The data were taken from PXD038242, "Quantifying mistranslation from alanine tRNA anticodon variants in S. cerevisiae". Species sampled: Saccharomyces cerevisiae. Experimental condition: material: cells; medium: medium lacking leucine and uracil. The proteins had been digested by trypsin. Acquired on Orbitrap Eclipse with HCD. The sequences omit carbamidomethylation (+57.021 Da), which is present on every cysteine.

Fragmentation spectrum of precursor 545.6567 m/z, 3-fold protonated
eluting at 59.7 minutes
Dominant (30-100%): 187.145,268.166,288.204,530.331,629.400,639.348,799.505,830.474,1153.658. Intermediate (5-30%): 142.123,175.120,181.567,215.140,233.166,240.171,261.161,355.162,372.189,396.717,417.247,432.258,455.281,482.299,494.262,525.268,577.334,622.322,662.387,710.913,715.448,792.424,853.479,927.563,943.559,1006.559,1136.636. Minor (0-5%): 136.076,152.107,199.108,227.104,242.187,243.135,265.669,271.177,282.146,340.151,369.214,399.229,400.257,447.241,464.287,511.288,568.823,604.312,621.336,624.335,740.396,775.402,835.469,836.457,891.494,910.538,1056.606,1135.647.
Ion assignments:
m/z 175.120: y1
m/z 288.204: y2
m/z 417.247: y3
m/z 530.331: y4
m/z 265.669: y4++
m/z 629.400: y5
m/z 799.505: y6
m/z 400.257: y6++
m/z 927.563: y7
m/z 464.287: y7++
m/z 1056.606: y8
m/z 1153.658: y9
m/z 577.334: y9++
m/z 662.387: y10++
m/z 710.913: y11++
m/z 215.140: b2
m/z 482.299: b4
m/z 836.457: b7
m/z 1006.559: b8
m/z 271.177: y2-NH3
m/z 910.538: y7-NH3
m/z 455.281: y7-H2O++
m/z 1135.647: y9-H2O
m/z 1136.636: y9-NH3
m/z 568.823: y9-NH3++
m/z 187.145: a2
m/z 199.108: int(TP)
m/z 227.104: int(PE)
m/z 240.171: int(PK[+42.0106]-CO)
m/z 243.135: int(LE)
m/z 268.166: int(PK[+42.0106])
m/z 355.162: int(PEQ)
m/z 369.214: int(TPK[+42.0106])
m/z 494.262: int(PK[+42.0106]PE)
m/z 525.268: int(K[+42.0106]PEQ)
m/z 622.322: int(PK[+42.0106]PEQ)
m/z 624.335: int(PEQK[+42.0106]V)
m/z 792.424: int(PK[+42.0106]PEQK[+42.0106])
ID: ITPK[+42.0106]PEQK[+42.0106]VLEIR, probability 90%
Calculated mass: 1633.9403 Da
Error: +4.9 ppm
Share of listed intensity explained: 74%
Cleavages seen: 11 of 12
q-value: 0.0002
Source protein: ATP-dependent molecular chaperone HSP82 (HSP82, P02829)
Residues: 66-78
Observed mass: 1633.948 Da